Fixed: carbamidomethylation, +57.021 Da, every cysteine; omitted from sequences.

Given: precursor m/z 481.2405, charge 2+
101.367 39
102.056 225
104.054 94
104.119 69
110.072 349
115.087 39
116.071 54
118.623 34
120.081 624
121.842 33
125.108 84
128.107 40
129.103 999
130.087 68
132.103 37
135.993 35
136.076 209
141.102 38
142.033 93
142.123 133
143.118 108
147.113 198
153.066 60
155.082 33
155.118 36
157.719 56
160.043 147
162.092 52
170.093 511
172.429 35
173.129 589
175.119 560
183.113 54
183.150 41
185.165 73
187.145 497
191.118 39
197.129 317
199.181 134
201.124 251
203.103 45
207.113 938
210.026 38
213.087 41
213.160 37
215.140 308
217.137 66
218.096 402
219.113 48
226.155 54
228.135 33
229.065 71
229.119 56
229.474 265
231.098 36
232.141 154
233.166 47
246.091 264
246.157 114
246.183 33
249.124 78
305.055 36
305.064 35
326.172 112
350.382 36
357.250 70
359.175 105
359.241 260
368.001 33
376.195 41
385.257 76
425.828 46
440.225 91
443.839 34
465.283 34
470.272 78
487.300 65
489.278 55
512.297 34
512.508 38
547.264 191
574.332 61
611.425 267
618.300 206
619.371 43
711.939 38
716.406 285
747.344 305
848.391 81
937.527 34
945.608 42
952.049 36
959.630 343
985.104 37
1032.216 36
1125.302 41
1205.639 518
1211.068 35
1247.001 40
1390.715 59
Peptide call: LTEAWEGR
Estimated probability: 99%
Modifications: none
Monoisotopic mass: 960.4665 Da
Precursor error: -0.0 ppm
Explained intensity: 21%
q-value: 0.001
Protein match: TATA box-binding protein-associated factor RNA polymerase I subunit C (Taf1c, Q6PDZ2)
Protein positions: 688-695
Precursor neutral mass: 960.466 Da
Peak labels:
- 175.12: y1
- 187.15: a2
- 197.13: b2-H2O
- 215.14: b2
- 747.34: y6
- 102.06: imm. E
- 618.30: y5
- 547.26: y4
- 232.14: y2
- 326.17: b3-H2O
- 848.39: y7

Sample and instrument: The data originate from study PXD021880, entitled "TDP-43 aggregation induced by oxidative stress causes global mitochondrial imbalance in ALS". Sample organism: Mus musculus. Proteins were proteolysed with trypsin. The spectra were recorded on Q Exactive HF. Fragments with a clear isotope pattern were recalculated as singly charged ions.